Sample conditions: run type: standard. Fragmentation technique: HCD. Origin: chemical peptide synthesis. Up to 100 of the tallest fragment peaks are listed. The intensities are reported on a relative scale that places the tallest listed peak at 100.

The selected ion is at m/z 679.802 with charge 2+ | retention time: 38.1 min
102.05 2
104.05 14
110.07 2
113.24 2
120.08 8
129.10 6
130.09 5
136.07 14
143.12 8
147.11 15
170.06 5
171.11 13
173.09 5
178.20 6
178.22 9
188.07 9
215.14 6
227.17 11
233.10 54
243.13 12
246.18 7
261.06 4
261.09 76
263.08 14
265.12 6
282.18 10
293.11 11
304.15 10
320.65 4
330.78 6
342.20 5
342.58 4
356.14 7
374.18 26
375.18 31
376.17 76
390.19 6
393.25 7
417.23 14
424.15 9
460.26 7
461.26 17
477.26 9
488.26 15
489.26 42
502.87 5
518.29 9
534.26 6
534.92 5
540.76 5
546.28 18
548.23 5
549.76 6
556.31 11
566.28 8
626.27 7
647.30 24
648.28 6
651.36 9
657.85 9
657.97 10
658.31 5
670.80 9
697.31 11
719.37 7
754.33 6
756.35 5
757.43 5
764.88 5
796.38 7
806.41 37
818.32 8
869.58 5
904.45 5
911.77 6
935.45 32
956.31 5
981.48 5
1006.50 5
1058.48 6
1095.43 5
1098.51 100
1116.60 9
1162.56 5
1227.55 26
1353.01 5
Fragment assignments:
1098.51,y(8)
261.09,b(2)
233.10,a(2)
806.41,y(6)
935.45,y(7)
1227.55,y(9)
147.11,y(1)
104.05,imm(M)
136.07,imm(Y)
293.11,int EY
556.31,y(4)
424.15,b(3)
670.80,p-18(2+)
120.08,imm(F)
393.25,y(3)
719.37,y(5)
246.18,y(2)
549.76,y(8)(2+)
265.12,int EY-28
129.10,y(1)-18
130.09,y(1)-17
1095.43,b(8)-18
540.76,y(8)-18(2+)
102.05,imm(E)
Possible sequences:
- MEYESYYFVK (confident)
Intensity explained: 43%
Precursor neutral mass: 1357.589 Da
Order taken from the database: none